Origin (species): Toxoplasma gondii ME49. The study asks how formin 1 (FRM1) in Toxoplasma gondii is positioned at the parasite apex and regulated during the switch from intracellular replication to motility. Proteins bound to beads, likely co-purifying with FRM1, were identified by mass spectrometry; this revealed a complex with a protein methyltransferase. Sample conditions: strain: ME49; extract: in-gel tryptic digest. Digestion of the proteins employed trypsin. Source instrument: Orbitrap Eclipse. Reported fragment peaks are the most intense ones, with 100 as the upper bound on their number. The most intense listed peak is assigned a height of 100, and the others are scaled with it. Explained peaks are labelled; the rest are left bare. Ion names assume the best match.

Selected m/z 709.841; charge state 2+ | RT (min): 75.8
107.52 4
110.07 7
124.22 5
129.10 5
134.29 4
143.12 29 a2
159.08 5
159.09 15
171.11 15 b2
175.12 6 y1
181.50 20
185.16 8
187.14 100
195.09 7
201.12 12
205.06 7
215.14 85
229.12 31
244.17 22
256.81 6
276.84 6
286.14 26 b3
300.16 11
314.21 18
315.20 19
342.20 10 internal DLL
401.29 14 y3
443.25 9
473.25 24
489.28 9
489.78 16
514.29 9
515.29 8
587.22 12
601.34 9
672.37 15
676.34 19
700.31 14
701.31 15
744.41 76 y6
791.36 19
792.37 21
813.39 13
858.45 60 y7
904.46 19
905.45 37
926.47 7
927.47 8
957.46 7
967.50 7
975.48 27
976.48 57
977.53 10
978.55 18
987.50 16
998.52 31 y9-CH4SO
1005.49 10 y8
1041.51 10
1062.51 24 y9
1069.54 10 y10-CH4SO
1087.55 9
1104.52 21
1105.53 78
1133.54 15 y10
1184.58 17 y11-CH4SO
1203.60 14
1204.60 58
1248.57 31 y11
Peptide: AVDAGM[Oxidation]NPMDLLR
Estimated confidence: secure
Could also be: nothing close
Modifications: oxidation on M6
Intensity explained: 27%
Cleavages seen: 8 of 12
Organism: Toxoplasma gondii
Neutral mass: 1417.667 Da
Order taken from the database: A1-V2, P8-D10
Likely co-fragmented peptide: TLVEALDTMEAPK/2 at m/z 709.37, with b2 (215.14); y2 (244.17); b3 (314.21); y3 (315.20); b4 (443.25); b5 (514.29); y6 (676.34); y7 (791.36); y9 (975.48); y11 (1203.60)